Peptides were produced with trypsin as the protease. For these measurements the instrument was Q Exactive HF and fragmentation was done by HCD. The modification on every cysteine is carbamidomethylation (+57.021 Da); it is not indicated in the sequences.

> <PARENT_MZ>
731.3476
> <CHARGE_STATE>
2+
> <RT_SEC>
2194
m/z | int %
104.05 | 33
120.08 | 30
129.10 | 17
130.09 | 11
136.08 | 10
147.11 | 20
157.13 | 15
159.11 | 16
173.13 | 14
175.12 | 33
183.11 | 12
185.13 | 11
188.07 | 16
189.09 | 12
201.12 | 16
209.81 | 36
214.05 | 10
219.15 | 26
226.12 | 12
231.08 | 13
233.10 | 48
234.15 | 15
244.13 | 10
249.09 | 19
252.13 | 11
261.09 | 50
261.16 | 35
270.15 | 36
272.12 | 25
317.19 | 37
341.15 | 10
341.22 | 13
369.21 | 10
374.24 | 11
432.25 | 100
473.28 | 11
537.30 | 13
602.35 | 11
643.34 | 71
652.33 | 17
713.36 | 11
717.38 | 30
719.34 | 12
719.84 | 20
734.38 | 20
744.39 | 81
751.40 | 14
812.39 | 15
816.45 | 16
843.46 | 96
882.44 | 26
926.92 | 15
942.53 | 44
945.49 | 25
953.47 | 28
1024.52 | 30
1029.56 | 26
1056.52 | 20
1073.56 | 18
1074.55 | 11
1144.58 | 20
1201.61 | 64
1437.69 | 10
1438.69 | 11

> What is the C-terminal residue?
R, that is, arginine.

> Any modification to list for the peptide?
Yes, this peptide has deamidation on N4.

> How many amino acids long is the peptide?
It contains 13 residues.

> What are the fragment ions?
843.46	y7
744.39	y6
643.34	y5
1201.61	y11
261.09	b2
233.10	a2
942.53	y8
175.12	y1
104.05	immonium M
1029.56	y9
1144.58	y10

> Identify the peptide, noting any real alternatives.
MEGN[Deamidated]SVVTPEIER [99%]

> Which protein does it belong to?
Phycocyanin alpha phycocyanobilin lyase CpcF (cpcF, P72652), residues 1 to 13.

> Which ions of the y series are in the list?
y1, y5, y6, y7, y8, y9, y10 and y11.